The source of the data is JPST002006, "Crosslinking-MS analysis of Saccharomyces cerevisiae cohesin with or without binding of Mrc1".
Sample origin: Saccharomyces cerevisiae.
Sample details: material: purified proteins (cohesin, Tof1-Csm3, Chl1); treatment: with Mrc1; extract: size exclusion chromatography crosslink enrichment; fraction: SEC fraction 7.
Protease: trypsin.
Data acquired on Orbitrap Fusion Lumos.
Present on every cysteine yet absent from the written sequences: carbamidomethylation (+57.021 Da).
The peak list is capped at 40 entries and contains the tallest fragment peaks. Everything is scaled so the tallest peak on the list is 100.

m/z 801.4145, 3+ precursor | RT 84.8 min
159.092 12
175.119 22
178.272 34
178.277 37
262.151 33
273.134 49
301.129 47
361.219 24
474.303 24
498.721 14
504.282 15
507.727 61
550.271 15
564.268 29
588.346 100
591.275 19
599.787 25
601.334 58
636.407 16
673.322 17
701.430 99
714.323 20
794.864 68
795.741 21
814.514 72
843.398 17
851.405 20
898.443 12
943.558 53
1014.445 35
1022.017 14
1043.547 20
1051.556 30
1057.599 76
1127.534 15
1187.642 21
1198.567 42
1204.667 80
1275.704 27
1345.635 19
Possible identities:
1. NWTVTHAGM(ox)IAFNELLNLVSR | 98%
Mods: oxidation on M9 | Molecular formula: C107H168N30O31S | Monoisotopic mass: 2401.2213 Da | Mass error: +0.2 ppm | Share of listed intensity explained: 82% | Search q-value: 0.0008 | Protein's organism: Saccharomyces cerevisiae
Matched peaks: 588.346 -> y_5 | 701.430 -> y_6 | 1204.667 -> y_10 | 1057.599 -> y_9 | 814.514 -> y_7 | 794.864 -> b_14(2+) | 507.727 -> b_9(2+) | 943.558 -> y_8 | 273.134 -> a_2 | 301.129 -> b_2 | 1198.567 -> b_11 | 1014.445 -> b_9 | 262.151 -> y_2 | 1051.556 -> y_19(2+) | 564.268 -> b_10(2+) | 1275.704 -> y_11 | 599.787 -> b_11(2+) | 361.219 -> y_3 | 474.303 -> y_4 | 175.119 -> y_1 | 795.741 -> p-NH3(3+) | 1187.642 -> y_10-NH3 | 851.405 -> b_15(2+) | 1345.635 -> b_12 | 591.275 -> b_11-NH3(2+) | 673.322 -> b_12(2+) | 1127.534 -> b_10 | 498.721 -> b_9-H2O(2+) | 159.092 -> Imm-W